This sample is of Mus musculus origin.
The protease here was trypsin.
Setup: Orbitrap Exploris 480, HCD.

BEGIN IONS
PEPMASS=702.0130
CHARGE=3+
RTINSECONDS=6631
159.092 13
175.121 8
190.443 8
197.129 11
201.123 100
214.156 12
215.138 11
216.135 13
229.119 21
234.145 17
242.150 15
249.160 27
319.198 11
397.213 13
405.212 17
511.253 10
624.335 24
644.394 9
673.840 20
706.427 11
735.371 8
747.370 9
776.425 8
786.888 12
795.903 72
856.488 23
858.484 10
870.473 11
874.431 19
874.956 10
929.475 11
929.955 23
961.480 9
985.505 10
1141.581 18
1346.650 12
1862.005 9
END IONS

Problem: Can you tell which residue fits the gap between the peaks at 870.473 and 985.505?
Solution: Observed difference: 115.032. Matching residue: aspartate (D). Residue mass: 115.027.

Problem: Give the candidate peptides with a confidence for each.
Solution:
1. DIQFDSEKGVDFVLNYSK (prob. 0.99)

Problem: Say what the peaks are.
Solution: 201.123 a2, 214.156 internal-IQ-CO, 216.135 y2-H2O, 229.119 b2, 234.145 y2, 242.150 internal-IQ, 397.213 y3, 511.253 y4, 624.335 y5, 870.473 y7, 874.431 y15 2+, 929.955 y16-NH3 2+, 985.505 y8, 1141.581 y10